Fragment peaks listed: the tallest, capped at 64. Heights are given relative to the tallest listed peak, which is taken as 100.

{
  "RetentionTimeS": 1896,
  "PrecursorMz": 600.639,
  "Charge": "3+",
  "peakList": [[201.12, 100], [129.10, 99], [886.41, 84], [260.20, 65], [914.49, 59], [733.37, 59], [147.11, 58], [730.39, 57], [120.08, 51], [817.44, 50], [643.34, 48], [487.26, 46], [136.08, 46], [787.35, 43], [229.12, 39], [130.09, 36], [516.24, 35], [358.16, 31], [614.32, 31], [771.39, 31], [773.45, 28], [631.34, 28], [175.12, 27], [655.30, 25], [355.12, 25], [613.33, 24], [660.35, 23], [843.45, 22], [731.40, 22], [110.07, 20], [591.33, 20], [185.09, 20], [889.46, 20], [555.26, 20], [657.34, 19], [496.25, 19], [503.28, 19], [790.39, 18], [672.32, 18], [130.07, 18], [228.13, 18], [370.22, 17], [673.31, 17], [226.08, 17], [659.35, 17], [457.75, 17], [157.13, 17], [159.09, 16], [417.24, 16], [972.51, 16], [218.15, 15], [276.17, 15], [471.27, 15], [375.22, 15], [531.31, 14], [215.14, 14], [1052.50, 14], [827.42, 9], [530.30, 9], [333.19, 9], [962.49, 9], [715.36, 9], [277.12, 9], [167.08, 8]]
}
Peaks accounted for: 147.11 -> y1; 260.20 -> y2; 375.22 -> y3; 503.28 -> y4; 631.34 -> y5; 817.44 -> y7; 914.49 -> y8; 457.75 -> y8^2; 370.22 -> b3; 657.34 -> b5; 771.39 -> b6; 886.41 -> b7; 130.09 -> y1-NH3; 613.33 -> y5-H2O; 614.32 -> y5-NH3; 129.10 -> a1; 655.30 -> internal PSVQQD; 159.09 -> Imm-W
Possible sequences:
1. (+43.01)-IGRTWNDPSVQQDIK	99%
Explained intensity: 38%; Bond coverage: 10 of 14; Precursor neutral mass: 1798.895 Da

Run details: Species: Homo sapiens. MS2 fragmentation method: HCD.